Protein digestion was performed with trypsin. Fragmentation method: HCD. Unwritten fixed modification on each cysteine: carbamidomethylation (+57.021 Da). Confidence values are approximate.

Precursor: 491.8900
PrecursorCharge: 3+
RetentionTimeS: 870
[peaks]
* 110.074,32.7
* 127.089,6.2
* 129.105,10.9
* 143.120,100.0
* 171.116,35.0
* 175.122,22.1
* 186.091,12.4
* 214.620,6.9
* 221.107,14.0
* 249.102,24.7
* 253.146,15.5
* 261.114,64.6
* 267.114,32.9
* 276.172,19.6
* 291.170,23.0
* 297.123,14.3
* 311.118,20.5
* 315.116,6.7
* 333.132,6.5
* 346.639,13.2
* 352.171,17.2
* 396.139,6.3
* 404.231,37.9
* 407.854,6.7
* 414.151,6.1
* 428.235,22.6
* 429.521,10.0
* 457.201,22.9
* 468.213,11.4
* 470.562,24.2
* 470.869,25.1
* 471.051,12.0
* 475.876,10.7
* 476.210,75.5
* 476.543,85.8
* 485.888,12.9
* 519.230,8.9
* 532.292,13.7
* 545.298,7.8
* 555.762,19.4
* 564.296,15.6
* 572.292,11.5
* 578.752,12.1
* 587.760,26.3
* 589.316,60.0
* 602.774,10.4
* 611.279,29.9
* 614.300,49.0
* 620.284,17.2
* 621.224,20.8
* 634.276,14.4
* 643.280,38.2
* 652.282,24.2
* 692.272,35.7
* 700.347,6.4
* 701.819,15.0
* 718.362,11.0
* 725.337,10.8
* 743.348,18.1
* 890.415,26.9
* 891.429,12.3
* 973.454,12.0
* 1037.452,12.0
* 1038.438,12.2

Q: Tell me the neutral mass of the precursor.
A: The expression (m/z − 1.00728) × 3 evaluates to 1472.648 Da.

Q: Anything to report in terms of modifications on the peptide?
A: Yes. What should be reported: oxidation on M5.

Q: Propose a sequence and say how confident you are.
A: AVEHM(ox)FEGEHGSK
Probability correct: 0.99

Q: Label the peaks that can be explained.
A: [(291.170, "y3"), (428.235, "y4"), (214.620, "y4^2+"), (614.300, "y6"), (743.348, "y7"), (890.415, "y8"), (1037.452, "y9"), (519.230, "y9^2+"), (587.760, "y10^2+"), (652.282, "y11^2+"), (701.819, "y12^2+"), (468.213, "y12^3+"), (171.116, "b2"), (129.105, "y1-H2O"), (725.337, "y7-H2O"), (973.454, "y9-CH4SO"), (555.762, "y10-CH4SO^2+"), (578.752, "y10-H2O^2+"), (620.284, "y11-CH4SO^2+"), (643.280, "y11-H2O^2+"), (143.120, "a2"), (470.562, "p-CH4SO^3+"), (485.888, "p-H2O^3+"), (396.139, "int. EHM(ox)-H2O"), (414.151, "int. EHM(ox)"), (110.074, "immonium H")]